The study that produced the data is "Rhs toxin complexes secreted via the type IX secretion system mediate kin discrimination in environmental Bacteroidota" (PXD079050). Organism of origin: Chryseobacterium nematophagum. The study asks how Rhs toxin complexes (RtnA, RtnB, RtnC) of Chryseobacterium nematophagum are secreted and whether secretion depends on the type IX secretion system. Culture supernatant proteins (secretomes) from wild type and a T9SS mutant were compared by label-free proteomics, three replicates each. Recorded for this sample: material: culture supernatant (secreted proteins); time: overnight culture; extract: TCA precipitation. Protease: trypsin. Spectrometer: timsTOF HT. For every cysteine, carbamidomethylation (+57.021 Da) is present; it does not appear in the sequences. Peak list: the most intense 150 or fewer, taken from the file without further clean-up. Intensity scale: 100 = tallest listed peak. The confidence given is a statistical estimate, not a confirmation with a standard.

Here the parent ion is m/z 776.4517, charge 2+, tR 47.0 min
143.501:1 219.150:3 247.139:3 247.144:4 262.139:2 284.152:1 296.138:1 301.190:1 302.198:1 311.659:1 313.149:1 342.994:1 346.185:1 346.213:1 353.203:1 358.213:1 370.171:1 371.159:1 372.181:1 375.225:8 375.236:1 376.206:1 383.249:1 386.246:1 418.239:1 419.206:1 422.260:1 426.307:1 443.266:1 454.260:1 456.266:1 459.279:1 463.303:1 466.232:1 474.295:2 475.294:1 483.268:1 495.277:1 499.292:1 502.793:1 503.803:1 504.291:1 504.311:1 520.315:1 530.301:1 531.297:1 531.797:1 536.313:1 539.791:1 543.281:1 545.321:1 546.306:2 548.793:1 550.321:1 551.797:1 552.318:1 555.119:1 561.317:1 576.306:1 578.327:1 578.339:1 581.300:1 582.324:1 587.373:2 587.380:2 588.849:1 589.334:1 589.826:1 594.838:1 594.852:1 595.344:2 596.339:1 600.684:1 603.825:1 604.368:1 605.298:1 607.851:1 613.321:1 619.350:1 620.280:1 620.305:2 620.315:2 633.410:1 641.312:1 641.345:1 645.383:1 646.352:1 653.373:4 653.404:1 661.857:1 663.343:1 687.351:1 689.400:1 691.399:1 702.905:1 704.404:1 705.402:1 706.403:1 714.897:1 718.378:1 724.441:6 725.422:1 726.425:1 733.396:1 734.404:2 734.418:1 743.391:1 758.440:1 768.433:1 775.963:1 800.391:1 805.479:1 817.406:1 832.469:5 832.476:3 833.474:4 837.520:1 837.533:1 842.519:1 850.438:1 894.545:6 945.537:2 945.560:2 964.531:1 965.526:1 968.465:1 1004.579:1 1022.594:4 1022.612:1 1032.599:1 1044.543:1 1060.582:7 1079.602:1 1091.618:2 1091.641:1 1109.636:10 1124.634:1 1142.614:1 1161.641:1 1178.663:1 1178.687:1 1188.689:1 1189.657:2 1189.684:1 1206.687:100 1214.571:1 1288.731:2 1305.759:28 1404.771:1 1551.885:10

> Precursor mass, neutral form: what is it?
The neutral mass is 1550.889 Da, from (m/z − 1.00728) × 2.

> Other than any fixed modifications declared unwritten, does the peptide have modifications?
No.

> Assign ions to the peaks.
{"262.139": "y2", "375.225": "y3", "474.295": "y4", "587.373": "y5", "724.441": "y6", "837.520": "y7", "894.545": "y8", "1022.594": "y9", "1109.636": "y10", "1206.687": "y11", "1305.759": "y12", "653.373": "y12^2", "247.144": "b2", "346.213": "b3", "443.266": "b4", "530.301": "b5", "965.526": "b9", "483.268": "b9^2", "589.334": "b11^2", "1004.579": "y9-18", "502.793": "y9-18^2", "1091.618": "y10-18", "1188.689": "y11-18", "1189.657": "y11-17", "594.838": "y11-18^2", "1288.731": "y12-17", "1060.582": "b10-18", "531.297": "b10-17^2", "219.150": "a2", "1551.885": "precursor", "313.149": "internal PSQ", "370.171": "internal PSQG", "463.303": "internal IHLV", "620.315": "internal PSQGIH", "475.294": "y4 iso1", "531.797": "b10-17^2 iso1", "595.344": "y11-18^2 iso1"}

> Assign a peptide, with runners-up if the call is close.
FVVPSQGIHLVLDK [0.99]

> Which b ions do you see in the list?
b2, b3, b4, b5, b9 and b11.